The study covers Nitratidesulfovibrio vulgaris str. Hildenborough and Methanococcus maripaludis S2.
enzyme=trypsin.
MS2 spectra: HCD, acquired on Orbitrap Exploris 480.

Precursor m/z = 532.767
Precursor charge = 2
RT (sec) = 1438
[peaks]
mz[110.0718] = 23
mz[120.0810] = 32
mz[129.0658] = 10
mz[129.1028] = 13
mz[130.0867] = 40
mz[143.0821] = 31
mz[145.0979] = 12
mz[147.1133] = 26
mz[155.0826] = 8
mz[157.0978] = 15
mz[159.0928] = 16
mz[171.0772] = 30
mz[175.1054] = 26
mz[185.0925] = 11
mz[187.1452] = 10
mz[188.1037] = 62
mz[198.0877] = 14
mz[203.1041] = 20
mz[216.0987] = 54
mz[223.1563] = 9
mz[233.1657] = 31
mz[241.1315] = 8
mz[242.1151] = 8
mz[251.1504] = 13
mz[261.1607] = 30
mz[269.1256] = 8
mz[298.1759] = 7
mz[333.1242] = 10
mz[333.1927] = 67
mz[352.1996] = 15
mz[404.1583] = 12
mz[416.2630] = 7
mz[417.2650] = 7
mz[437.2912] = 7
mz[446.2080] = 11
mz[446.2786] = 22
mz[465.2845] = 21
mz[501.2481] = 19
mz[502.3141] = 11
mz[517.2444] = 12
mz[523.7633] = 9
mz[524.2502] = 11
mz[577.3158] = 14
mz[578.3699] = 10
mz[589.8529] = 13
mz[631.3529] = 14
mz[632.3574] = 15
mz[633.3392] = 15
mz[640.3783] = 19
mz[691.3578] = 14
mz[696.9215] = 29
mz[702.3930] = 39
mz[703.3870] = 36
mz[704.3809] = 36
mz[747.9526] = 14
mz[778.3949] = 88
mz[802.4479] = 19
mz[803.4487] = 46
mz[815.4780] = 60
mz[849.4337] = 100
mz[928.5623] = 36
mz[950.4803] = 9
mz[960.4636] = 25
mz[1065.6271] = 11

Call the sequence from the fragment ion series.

The neutral mass of the precursor (m/z 532.767, 2+) is 1063.519 Da.

y ladder as read from the C-terminus, with water plus a proton (19.018) as the base:
y1 147.1133: +128.0955 = K
y2 333.1927: +186.0794 = W
y3 446.2786: +113.0859 = L/I
y4 577.3158: +131.0372 = M
y5 691.3578: +114.0420 = N
y6 778.3949: +87.0371 = S
y7 849.4337: +71.0388 = A
y8 950.4803: +101.0466 = T
The last y ion falls 114.05 short of MH+, which corresponds to N

The sequence assigned to this spectrum is NTASNMLWK, and its computed mass is 1063.512 Da. Caveat: nothing in these steps tells L from I.

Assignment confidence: 99%
Explained peaks: y1-H2O (129.1028); y1-NH3 (130.0867); y1 (147.1133); immonium W (159.0928); a2 (188.1037); b2-H2O (198.0877); b2 (216.0987); b3-H2O (269.1256); internal SNM (333.1242); y2 (333.1927); internal ASNM (404.1583); internal SNML (446.2080); y3 (446.2786); precursor-H2O++ (523.7633); precursor-NH3++ (524.2502); y4 (577.3158); y5 (691.3578); y6 (778.3949); y7 (849.4337); y8 (950.4803)
Probable second peptide in the scan: TTLTLHIIAEAQKR, charge 3, m/z 532.32; its peaks: b2 (203.1041); y4 (502.3141); y5 (631.3529); y6 (702.3930); y7 (815.4780); y8 (928.5623); y9 (1065.6271)